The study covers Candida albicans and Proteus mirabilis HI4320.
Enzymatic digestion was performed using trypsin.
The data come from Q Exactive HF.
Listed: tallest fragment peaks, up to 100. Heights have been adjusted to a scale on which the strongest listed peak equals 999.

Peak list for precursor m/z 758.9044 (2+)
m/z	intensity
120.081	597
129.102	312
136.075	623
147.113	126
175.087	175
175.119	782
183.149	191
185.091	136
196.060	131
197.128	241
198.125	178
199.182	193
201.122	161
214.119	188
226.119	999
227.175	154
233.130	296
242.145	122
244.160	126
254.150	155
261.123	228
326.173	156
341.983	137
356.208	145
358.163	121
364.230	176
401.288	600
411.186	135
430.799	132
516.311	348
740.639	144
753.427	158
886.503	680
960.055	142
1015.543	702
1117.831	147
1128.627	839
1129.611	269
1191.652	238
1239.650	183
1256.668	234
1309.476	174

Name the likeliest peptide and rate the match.
YPQLEGALEDIIR
How sure: near certain, 99%
Also possible: none found

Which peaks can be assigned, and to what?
{"136.075": "Y immonium", "175.119": "y1", "198.125": "int PQ-CO", "199.182": "int II-CO", "226.119": "int PQ", "227.175": "int II", "233.130": "a2", "261.123": "b2", "358.163": "int LED", "401.288": "y3", "516.311": "y4", "886.503": "y8", "1015.543": "y9", "1128.627": "y10", "1239.650": "y11-NH3"}

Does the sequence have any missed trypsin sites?
The peptide contains none.

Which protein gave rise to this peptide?
Cell division inhibitor, NAD(P)-binding (PMI1781, B4EZE9, Proteus mirabilis), residues 286 to 298.

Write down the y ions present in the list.
y1, y3, y4, y8, y9 and y10.

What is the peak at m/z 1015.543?
You are looking at y9 at m/z 1015.543, which corresponds to the last 9 residues (EGALEDIIR), charge 1+.